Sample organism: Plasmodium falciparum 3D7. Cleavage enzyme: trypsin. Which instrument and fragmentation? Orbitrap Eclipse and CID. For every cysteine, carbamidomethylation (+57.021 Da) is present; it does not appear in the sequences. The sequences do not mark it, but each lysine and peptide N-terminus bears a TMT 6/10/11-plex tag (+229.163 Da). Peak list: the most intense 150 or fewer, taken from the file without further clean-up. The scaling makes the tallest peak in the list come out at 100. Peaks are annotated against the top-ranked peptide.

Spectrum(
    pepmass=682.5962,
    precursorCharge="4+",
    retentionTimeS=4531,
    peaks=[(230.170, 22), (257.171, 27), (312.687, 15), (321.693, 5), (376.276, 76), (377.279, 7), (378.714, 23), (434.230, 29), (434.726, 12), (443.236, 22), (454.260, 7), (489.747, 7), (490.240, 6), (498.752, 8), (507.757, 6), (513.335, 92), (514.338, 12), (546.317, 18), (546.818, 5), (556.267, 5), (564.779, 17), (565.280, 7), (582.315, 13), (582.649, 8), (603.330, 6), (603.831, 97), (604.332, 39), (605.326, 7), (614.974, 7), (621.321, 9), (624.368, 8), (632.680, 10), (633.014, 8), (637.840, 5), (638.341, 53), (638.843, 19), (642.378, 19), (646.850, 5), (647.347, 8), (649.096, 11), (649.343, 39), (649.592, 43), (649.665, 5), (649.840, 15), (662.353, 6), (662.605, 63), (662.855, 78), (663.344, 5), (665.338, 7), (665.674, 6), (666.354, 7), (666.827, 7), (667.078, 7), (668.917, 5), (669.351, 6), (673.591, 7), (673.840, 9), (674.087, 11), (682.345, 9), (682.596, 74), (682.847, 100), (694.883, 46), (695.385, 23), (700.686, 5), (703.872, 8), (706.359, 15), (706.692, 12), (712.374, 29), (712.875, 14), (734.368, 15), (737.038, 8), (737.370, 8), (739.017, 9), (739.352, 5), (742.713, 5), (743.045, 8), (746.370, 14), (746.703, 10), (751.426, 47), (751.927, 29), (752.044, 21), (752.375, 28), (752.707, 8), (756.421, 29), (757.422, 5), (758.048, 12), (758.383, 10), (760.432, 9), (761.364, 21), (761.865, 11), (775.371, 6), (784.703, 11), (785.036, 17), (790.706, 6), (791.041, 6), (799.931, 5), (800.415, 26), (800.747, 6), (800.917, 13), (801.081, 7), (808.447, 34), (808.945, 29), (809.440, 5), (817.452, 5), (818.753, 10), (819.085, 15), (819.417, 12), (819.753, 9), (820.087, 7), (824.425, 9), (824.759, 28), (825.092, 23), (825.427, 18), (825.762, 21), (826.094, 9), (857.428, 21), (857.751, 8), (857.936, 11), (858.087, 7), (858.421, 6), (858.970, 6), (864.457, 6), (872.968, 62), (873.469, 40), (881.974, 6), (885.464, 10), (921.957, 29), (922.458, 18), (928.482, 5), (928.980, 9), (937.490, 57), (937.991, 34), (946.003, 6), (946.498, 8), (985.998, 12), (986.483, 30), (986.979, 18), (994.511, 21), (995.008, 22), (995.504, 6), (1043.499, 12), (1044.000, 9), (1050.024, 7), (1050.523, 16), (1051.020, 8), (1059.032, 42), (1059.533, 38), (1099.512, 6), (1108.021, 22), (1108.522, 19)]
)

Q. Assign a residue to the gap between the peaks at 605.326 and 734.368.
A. Gap of 129.042 observed, consistent with residue mass 129.043 for glutamate (E).

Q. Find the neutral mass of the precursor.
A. 2726.356 Da [(m/z − 1.00728) × 4].

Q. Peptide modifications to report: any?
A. Yes. Present: phosphorylation on S7.

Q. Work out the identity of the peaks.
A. {"376.276": "y1", "513.335": "y2", "257.171": "y2^2+", "642.378": "y3", "321.693": "y3^2+", "756.421": "y4", "378.714": "y4^2+", "885.464": "y5", "443.236": "y5^2+", "507.757": "y6^2+", "564.779": "y7^2+", "621.321": "y8^2+", "761.364": "y10^2+", "665.338": "y12^3+", "746.370": "y14^3+", "605.326": "b3", "734.368": "b4", "546.317": "b5^2+", "603.831": "b6^2+", "800.415": "b9^2+", "857.428": "b10^2+", "921.957": "b11^2+", "986.483": "b12^2+", "1043.499": "b13^2+", "1108.021": "b14^2+", "784.703": "b15^3+", "624.368": "y3-18", "312.687": "y3-18^2+", "434.230": "y5-18^2+", "434.726": "y5-17^2+", "498.752": "y6-18^2+", "556.267": "y7-17^2+", "669.351": "y9-17^2+", "712.374": "y10-98^2+", "638.341": "b7-98^2+", "694.883": "b8-98^2+", "751.426": "b9-98^2+", "808.447": "b10-98^2+", "872.968": "b11-98^2+", "937.490": "b12-98^2+", "994.511": "b13-98^2+", "1059.032": "b14-98^2+", "1099.512": "b14-17^2+", "682.596": "precursor^4+", "230.170": "intact tag", "377.279": "y1 isotope", "514.338": "y2 isotope", "546.818": "b5^2+ isotope", "565.280": "y7^2+ isotope", "604.332": "b6^2+ isotope", "638.843": "b7-98^2+ isotope", "665.674": "y12^3+ isotope", "682.847": "precursor^4+ isotope", "695.385": "b8-98^2+ isotope", "712.875": "y10-98^2+ isotope", "746.703": "y14^3+ isotope", "751.927": "b9-98^2+ isotope", "757.422": "y4 isotope", "761.865": "y10^2+ isotope", "785.036": "b15^3+ isotope", "800.917": "b9^2+ isotope", "808.945": "b10-98^2+ isotope", "809.440": "b10-98^2+ 2nd isotope", "857.936": "b10^2+ isotope", "873.469": "b11-98^2+ isotope", "922.458": "b11^2+ isotope", "937.991": "b12-98^2+ isotope", "986.979": "b12^2+ isotope", "995.008": "b13-98^2+ isotope", "995.504": "b13-98^2+ 2nd isotope", "1044.000": "b13^2+ isotope", "1059.533": "b14-98^2+ isotope", "1108.522": "b14^2+ isotope"}

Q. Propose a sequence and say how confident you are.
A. NFNEKDS[Phospho]LLNEENEHK
Estimated probability: 0.99

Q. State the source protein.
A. Rhoptry protein (PF3D7_1466900, Q8IKG8), residues 312 to 327.